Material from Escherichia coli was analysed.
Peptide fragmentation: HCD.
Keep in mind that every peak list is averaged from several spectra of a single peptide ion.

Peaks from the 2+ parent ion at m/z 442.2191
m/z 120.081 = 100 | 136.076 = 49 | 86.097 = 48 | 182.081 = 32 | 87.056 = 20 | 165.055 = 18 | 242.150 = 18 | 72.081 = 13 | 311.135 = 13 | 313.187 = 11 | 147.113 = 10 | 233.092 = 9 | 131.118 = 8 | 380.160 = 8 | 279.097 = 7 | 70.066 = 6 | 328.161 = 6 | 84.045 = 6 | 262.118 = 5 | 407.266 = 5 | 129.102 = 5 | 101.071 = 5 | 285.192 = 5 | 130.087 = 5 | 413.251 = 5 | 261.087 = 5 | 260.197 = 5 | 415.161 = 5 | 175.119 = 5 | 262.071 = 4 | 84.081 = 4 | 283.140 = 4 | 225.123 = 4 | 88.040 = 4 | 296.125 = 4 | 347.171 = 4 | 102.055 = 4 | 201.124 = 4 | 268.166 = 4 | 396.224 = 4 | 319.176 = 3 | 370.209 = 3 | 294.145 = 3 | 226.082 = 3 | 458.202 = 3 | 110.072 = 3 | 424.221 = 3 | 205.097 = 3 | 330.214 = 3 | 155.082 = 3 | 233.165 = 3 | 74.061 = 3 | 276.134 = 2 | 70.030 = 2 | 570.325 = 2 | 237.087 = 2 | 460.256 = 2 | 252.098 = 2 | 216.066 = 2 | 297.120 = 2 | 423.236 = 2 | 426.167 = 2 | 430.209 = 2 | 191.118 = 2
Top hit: LQAGAFNY (confidence 0.99)
Modifications: none | Calculated mass: 882.4236 Da | Matched intensity: 63% | Bond coverage: 5 of 7 | Protein's organism: Escherichia coli | Order taken from the database: L1-Q2, A5-F6
Fragment assignments:
* 182.081 = y1
* 296.125 = y2
* 242.150 = b2
* 313.187 = b3
* 370.209 = b4
* 279.097 = y2-NH3
* 426.167 = y3-NH3
* 225.123 = b2-NH3
* 423.236 = b5-H2O
* 424.221 = b5-NH3
* 285.192 = a3
* 262.118 = internal FN
* 276.134 = internal GAF
* 328.161 = internal QAGA
* 347.171 = internal AGAF
* 84.045 = imm Q-NH3
* 86.097 = imm L/I
* 87.056 = imm N
* 101.071 = imm Q
* 120.081 = imm F
* 136.076 = imm Y